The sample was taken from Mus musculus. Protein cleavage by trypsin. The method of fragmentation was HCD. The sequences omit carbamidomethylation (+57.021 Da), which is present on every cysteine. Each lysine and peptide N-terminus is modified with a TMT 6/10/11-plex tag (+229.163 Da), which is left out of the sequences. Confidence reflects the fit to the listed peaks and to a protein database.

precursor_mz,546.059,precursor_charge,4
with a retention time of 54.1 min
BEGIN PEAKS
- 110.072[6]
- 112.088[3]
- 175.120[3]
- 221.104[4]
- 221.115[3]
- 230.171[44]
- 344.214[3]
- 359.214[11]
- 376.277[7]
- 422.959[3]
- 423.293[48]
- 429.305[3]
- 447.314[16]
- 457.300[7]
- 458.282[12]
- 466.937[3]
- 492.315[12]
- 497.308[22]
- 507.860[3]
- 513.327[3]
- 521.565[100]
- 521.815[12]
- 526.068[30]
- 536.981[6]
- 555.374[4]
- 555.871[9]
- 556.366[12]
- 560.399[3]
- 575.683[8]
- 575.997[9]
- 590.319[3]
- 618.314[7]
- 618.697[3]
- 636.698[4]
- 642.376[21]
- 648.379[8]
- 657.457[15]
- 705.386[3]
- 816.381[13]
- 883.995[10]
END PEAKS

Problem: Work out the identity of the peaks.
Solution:
| m/z | ion |
|---|---|
| 376.277 | y1 |
| 447.314 | y2 |
| 560.399 | y3 |
| 657.457 | y4 |
| 507.860 | y5++ |
| 423.293 | y7+++ |
| 359.214 | b1 |
| 458.282 | b2 |
| 618.314 | b3 |
| 429.305 | y2-H2O |
| 816.381 | b5-H3PO4 |
| 590.319 | a3 |
| 521.565 | parent-H3PO4++++ |
| 112.088 | immonium R-NH3 |
| 230.171 | whole tag |
| 521.815 | parent-H3PO4++++ iso1 |

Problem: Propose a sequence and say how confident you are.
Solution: EVCES(+79.97)PRKPIAK
Confidence in the match: 99%

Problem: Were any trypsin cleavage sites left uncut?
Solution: Yes; the enzyme missed 1, after R7.